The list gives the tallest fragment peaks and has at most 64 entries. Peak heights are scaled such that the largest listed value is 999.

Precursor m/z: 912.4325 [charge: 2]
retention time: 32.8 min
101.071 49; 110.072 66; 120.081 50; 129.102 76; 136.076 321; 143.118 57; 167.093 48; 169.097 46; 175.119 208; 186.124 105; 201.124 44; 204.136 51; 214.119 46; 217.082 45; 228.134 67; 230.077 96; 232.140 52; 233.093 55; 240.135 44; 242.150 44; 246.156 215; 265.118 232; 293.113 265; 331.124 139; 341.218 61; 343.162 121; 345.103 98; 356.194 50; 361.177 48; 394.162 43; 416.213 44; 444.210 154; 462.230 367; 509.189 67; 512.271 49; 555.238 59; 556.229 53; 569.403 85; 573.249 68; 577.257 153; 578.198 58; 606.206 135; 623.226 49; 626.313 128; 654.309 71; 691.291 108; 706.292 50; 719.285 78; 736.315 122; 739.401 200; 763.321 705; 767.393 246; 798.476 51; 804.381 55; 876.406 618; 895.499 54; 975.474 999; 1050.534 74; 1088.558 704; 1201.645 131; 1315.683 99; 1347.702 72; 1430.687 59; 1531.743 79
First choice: YETDNLIVIGEDSEAR
Conf.: high, 99%
PTMs: none | Chemical formula: C77H122N20O31 | Calculated monoisotopic mass: 1822.8585 Da | Precursor mass error: -4.4 ppm | Bonds covered: 12 of 15 | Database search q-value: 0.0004 | Measured neutral mass: 1822.850 Da | Order not fixed by the main ion series: Y1-E2, G10-E11, S13-E14
Annotation: imm Y at 136.08, y_1 at 175.12, internal TD at 217.08, internal NL at 228.13, internal DN at 230.08, y_2 at 246.16, a_2 at 265.12, b_2 at 293.11, internal TDN at 331.12, internal NLI at 341.22, internal DNL at 343.16, b_3 at 394.16, internal TDNL at 444.21, y_4 at 462.23, b_4 at 509.19, y_5 at 577.26, b_5-NH3 at 606.21, b_5 at 623.23, b_6-NH3 at 719.29, b_6 at 736.32, y_7 at 763.32, y_8 at 876.41, y_9 at 975.47, y_10 at 1088.56, y_11 at 1201.65, y_12 at 1315.68

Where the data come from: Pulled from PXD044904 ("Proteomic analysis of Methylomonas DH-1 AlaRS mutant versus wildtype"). Sample origin: Methylomonas sp. Digest: trypsin. Spectra were acquired by HCD fragmentation; the instrument was Q Exactive Plus.